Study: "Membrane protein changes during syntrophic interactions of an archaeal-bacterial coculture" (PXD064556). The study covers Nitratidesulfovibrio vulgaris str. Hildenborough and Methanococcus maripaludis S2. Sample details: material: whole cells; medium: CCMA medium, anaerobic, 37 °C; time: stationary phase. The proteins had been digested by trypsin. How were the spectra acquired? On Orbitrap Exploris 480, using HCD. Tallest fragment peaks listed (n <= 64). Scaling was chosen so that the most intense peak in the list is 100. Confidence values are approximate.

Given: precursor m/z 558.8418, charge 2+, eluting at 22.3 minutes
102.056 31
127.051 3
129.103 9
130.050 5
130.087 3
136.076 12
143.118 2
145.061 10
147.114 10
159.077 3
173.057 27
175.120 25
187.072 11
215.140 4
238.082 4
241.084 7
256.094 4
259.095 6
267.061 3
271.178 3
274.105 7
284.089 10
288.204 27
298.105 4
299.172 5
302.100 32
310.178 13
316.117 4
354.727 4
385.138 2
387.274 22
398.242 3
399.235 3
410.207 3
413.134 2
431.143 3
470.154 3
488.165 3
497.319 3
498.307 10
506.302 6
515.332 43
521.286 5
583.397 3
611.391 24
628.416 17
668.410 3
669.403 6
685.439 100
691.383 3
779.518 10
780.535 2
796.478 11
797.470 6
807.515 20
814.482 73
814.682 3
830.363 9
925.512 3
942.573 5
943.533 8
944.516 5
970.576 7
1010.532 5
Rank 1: RLEVIPVYK
Assignment confidence: 0.90
Calculated mass: 1115.6703 Da
Precursor mass error: -1.1 ppm
Bonds covered: 6 of 8
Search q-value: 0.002
Neutral mass: 1115.669 Da
Order not fixed by the main ion series: R1-E3
Labelled peaks: 102.056 (imm(E)); 129.103 (y1-H2O); 130.087 (y1-NH3); 136.076 (imm(Y)); 147.114 (y1); 310.178 (y2); 354.727 (b6^2+); 399.235 (b3); 498.307 (b4); 506.302 (y4); 583.397 (a5); 611.391 (b5); 779.518 (a7); 807.515 (b7); 942.573 (y8-H2O); 970.576 (b8)
Probably co-isolated: DGEEGLQVIR, charge 2, m/z 558.29; its peaks: 173.057 (b2); 175.120 (y1); 288.204 (y2); 302.100 (b3); 387.274 (y3); 431.143 (b4); 488.165 (b5); 515.332 (y4); 628.416 (y5); 685.439 (y6); 814.482 (y7); 943.533 (y8)